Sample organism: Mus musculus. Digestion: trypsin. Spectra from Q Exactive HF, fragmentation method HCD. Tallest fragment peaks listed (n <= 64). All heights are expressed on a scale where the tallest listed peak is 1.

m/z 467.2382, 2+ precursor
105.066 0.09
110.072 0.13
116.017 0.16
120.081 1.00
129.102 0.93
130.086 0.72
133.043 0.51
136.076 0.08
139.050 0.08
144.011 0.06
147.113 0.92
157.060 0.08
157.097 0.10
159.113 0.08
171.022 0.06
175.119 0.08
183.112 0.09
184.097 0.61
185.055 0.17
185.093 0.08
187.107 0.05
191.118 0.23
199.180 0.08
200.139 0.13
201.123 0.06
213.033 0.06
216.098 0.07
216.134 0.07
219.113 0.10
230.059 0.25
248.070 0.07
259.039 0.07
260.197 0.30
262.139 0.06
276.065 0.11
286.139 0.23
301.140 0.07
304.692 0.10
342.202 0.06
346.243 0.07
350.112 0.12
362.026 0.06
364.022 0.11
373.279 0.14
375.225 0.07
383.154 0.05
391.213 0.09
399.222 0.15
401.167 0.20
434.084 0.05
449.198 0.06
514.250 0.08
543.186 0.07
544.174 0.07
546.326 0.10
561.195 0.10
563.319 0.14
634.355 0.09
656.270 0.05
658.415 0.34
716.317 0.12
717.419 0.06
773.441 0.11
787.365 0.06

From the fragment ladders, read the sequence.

Precursor m/z 467.2382 at 2+ works out to 932.462 Da neutral mass.

The y ladder begins at 19.018 (water plus a proton) and is read from the C-terminus:
y1 147.113: +128.095 = K
y2 260.197: +113.084 = L/I
y3 373.279: +113.082 = L/I
y5 658.415: +285.136 = possibly E + R, or V + W
y6 773.441: +115.026 = D
Step from the final y ion to the whole peptide (MH+): 160.03 = C(+57.02)

Reading from the N-terminal end, the b series starts at a proton (1.007):
b2 276.065: +275.058 = possibly C(+57.02) + D
b4 561.195: +285.130 = possibly E + R, or V + W
b6 787.365: +226.170 = possibly L/I + L/I
MH+ less water exceeds the last b ion by 128.09, corresponding to K

Combined: C[+57.0215]D(285.130 Da)LLK. These steps give only the mass of each gap. Read L as L or I.

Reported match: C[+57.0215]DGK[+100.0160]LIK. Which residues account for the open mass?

285.130 = GK[+100.0160] (calculated 285.132)
Its calculated mass is 932.464 Da, and the precursor gives 932.462.

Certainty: 99%
Ions assigned: {"129.102": "y1-H2O", "130.086": "y1-NH3", "133.043": "a1", "147.113": "y1", "248.070": "a2", "260.197": "y2", "276.065": "b2", "373.279": "y3", "399.222": "int GK[+100.0160]L", "401.167": "int DGK[+100.0160]", "514.250": "int DGK[+100.0160]L", "543.186": "b4-H2O", "544.174": "b4-NH3", "561.195": "b4", "656.270": "b5-H2O", "658.415": "y5", "773.441": "y6", "787.365": "b6"}